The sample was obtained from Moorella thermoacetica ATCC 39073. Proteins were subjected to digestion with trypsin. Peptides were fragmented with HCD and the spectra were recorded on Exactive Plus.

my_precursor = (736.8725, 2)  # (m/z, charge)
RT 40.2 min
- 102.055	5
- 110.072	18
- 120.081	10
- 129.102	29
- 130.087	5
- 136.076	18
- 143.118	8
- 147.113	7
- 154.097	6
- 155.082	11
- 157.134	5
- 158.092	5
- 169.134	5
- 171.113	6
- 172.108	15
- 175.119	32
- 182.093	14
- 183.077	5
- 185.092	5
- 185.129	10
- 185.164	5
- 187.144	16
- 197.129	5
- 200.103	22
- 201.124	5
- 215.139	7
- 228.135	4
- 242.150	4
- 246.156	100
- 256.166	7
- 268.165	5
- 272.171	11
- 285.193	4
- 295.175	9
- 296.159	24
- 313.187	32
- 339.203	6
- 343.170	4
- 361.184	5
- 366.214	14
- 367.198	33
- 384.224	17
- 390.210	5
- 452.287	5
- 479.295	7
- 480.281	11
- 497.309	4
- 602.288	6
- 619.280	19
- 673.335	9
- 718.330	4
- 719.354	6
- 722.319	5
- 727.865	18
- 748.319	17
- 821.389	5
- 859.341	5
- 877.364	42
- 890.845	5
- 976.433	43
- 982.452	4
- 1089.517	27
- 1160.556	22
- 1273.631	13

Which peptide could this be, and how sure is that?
{"QALALVEEGSNDAR": "99%"}

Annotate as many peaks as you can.
y2 = 246.156 | y9 = 976.433 | y8 = 877.364 | b4-NH3 = 367.198 | b3 = 313.187 | y1 = 175.119 | y10 = 1089.517 | b3-NH3 = 296.159 | y11 = 1160.556 | b2 = 200.103 | y6 = 619.280 | parent-H2O²⁺ = 727.865 | b4 = 384.224 | y7 = 748.319 | a2 = 172.108 | b2-H2O = 182.093 | b4-H2O = 366.214 | y12 = 1273.631 | b5-NH3 = 480.281 | AL internal = 185.129 | b3-H2O = 295.175 | ALA internal = 256.166 | b5-H2O = 479.295 | immonium E = 102.055 | AL-CO internal = 157.134 | y1-NH3 = 158.092 | b2-NH3 = 183.077 | y3 = 361.184 | b5 = 497.309 | y3-H2O = 343.170 | a3 = 285.193

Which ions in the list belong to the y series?
y1, y2, y3, y6, y7, y8, y9, y10, y11 and y12.

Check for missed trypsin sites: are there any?
No missed sites.

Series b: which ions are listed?
b2, b3, b4 and b5.

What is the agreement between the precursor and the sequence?
m/z (calc) = 736.8706; error = +2.6 ppm.